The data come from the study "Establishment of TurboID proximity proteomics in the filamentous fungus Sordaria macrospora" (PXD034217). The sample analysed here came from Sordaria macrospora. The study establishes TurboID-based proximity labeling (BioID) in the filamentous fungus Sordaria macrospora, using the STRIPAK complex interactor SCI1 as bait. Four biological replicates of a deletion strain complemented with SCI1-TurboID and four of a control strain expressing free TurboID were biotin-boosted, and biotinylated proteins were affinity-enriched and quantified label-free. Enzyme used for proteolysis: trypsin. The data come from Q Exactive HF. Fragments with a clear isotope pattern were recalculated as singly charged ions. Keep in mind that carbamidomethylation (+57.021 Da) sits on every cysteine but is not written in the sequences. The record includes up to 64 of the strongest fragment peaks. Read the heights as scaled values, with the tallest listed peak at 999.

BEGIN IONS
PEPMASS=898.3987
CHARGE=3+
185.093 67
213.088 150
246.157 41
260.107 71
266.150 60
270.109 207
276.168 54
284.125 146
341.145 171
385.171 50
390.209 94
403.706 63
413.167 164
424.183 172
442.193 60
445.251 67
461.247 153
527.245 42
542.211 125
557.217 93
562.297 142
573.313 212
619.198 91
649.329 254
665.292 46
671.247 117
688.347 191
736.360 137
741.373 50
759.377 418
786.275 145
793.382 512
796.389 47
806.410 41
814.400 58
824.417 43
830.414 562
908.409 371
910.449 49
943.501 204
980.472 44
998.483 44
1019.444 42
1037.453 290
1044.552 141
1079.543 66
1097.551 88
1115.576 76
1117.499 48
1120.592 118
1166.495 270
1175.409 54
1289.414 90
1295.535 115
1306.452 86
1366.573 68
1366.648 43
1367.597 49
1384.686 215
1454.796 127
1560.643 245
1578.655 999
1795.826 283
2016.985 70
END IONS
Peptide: SSPSVGS(fo)ALTTVPDAEEEDGSSTANTR, tentative; S(fo)SPSVGSALTTVPDAEEEDGSSTANTR, speculative; SS(fo)PSVGSALTTVPDAEEEDGSSTANTR, speculative; SSPS(fo)VGSALTTVPDAEEEDGSSTANTR, speculative
Positional isomers that this scan does not fully resolve.
Precursor neutral mass: 2692.174 Da
Fragment assignments for the first candidate: y2 = 276.168; y3 = 390.209; y4 = 461.247; y5 = 562.297; y6 = 649.329; y7 = 736.360; y8 = 793.382; y9 = 908.409; y10 = 1037.453; y11 = 1166.495; y12 = 1295.535; y13 = 1366.573; y15 = 1578.655; b9 = 814.400; y10-H2O = 1019.444; y15-H2O = 1560.643; b4-H2O = 341.145; b9-H2O = 796.389; b11-H2O = 998.483; b12-H2O = 1097.551; SP internal = 185.093; PD internal = 213.088; PDA internal = 284.125; PDAE internal = 413.167; PSVGS(fo)A internal = 527.245; PDAEE internal = 542.211